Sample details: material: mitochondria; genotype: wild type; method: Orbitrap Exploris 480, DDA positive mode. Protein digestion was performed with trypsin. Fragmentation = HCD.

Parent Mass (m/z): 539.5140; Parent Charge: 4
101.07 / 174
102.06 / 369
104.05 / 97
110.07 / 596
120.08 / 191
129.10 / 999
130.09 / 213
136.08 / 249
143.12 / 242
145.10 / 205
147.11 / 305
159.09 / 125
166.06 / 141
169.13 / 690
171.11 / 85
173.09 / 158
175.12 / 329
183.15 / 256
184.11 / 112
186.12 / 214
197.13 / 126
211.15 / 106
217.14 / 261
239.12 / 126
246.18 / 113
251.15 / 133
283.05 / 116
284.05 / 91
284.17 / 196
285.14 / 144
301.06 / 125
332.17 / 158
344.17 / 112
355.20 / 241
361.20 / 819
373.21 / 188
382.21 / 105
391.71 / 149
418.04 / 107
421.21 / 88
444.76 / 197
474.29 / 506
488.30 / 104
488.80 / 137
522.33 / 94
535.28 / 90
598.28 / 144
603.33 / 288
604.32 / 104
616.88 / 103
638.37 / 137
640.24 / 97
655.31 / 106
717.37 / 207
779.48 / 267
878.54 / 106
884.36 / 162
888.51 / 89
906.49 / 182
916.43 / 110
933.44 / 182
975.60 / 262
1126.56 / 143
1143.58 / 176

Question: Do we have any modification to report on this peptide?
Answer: No, there is none to report.

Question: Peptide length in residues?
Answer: Its length is 18 residues.

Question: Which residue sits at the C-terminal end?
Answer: Arginine, i.e. R.

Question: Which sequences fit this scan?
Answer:
- LMTHDGNDKPLSENEIWR (99%)

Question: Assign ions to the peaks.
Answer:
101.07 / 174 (none)
102.06 / 369 (Imm-E)
104.05 / 97 (Imm-M)
110.07 / 596 (Imm-H)
120.08 / 191 (none)
129.10 / 999 (none)
130.09 / 213 (none)
136.08 / 249 (none)
143.12 / 242 (none)
145.10 / 205 (none)
147.11 / 305 (none)
159.09 / 125 (Imm-W)
166.06 / 141 (none)
169.13 / 690 (none)
171.11 / 85 (none)
173.09 / 158 (none)
175.12 / 329 (y1)
183.15 / 256 (none)
184.11 / 112 (none)
186.12 / 214 (none)
197.13 / 126 (none)
211.15 / 106 (none)
217.14 / 261 (a2)
239.12 / 126 (none)
246.18 / 113 (none)
251.15 / 133 (none)
283.05 / 116 (none)
284.05 / 91 (none)
284.17 / 196 (none)
285.14 / 144 (none)
301.06 / 125 (none)
332.17 / 158 (none)
344.17 / 112 (y2-NH3)
355.20 / 241 (none)
361.20 / 819 (y2)
373.21 / 188 (none)
382.21 / 105 (none)
391.71 / 149 (none)
418.04 / 107 (none)
421.21 / 88 (none)
444.76 / 197 (none)
474.29 / 506 (y3)
488.30 / 104 (none)
488.80 / 137 (none)
522.33 / 94 (none)
535.28 / 90 (none)
598.28 / 144 (none)
603.33 / 288 (y4)
604.32 / 104 (none)
616.88 / 103 (none)
638.37 / 137 (none)
640.24 / 97 (none)
655.31 / 106 (none)
717.37 / 207 (y5)
779.48 / 267 (none)
878.54 / 106 (none)
884.36 / 162 (b8)
888.51 / 89 (none)
906.49 / 182 (none)
916.43 / 110 (none)
933.44 / 182 (y7)
975.60 / 262 (none)
1126.56 / 143 (y9-NH3)
1143.58 / 176 (y9)

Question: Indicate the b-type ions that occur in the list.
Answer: b8.

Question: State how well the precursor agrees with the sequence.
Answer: +4.9 ppm, based on a calculated m/z of 539.5114.

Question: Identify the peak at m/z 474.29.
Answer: m/z 474.29 is due to y3, that is, the last 3 residues (IWR), charge 1+.

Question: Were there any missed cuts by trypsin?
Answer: The peptide contains none.